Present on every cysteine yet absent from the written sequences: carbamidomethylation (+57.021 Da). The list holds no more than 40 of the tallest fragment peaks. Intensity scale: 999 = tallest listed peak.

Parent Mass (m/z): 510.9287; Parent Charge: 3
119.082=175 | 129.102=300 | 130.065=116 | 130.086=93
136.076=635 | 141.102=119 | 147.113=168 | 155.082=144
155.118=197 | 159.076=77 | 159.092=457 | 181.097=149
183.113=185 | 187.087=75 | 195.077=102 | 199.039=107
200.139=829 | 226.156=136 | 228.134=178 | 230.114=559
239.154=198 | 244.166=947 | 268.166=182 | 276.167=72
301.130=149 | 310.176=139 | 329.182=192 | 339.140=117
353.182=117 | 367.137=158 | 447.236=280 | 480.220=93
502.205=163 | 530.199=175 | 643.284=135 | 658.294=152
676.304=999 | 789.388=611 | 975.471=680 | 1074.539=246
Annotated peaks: {"y1 +K": 147.113, "y2 +Y": 310.176, "y3 +H": 447.236, "y6 +GGD": 676.304, "y7 +L": 789.388, "y8 +W": 975.471, "y9 +V": 1074.539, "b2 +NI": 228.134, "b3 +T": 329.182, "y1-H2O": 129.102, "y1-NH3": 130.086, "y6-H2O": 658.294, "a2": 200.139, "int(TQ)": 230.114, "int(HY)": 301.130, "int(GGDH)": 367.137, "Y immonium": 136.076, "W immonium": 159.092}
ID: NITQVWLGGDHYK
Confidence in the match: high
Modified residues: none
Formula: C70H103N19O20
Calculated monoisotopic mass: 1529.7627 Da
Error: +1.0 ppm
Matched intensity: 64%
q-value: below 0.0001
Measured neutral mass: 1529.764 Da
Residues the ladder does not order: N1-I2, G8-D10

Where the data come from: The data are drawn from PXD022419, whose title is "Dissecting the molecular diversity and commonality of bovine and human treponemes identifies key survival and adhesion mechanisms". For digestion, trypsin was used. MS/MS acquired on Q Exactive.